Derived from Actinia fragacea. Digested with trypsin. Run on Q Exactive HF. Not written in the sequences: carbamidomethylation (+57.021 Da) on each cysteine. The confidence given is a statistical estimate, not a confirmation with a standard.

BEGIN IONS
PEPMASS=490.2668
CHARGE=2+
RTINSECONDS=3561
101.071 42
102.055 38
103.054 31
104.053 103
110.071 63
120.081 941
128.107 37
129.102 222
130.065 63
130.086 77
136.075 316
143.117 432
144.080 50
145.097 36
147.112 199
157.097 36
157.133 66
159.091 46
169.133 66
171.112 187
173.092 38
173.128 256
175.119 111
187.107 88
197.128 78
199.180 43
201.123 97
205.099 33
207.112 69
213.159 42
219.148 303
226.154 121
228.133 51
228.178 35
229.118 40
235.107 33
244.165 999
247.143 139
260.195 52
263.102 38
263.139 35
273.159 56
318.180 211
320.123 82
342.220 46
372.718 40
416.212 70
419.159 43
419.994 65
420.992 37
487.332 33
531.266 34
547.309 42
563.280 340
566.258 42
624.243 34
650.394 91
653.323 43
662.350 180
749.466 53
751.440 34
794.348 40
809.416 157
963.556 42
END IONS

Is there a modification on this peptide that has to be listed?
No, none to report.

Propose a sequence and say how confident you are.
GLFVFGDPK
Confidence: 0.99

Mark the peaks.
120.081	immonium F
129.102	y1-H2O
130.086	y1-NH3
143.117	a2
147.112	y1
171.112	b2
219.148	FV-CO internal
226.154	y2-H2O
244.165	y2
247.143	FV internal
318.180	b3
320.123	FGD internal
416.212	y4
563.280	y5
662.350	y6
809.416	y7

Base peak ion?
The peak at m/z 244.165 belongs to y2, i.e. the last 2 residues (PK), charge 1+.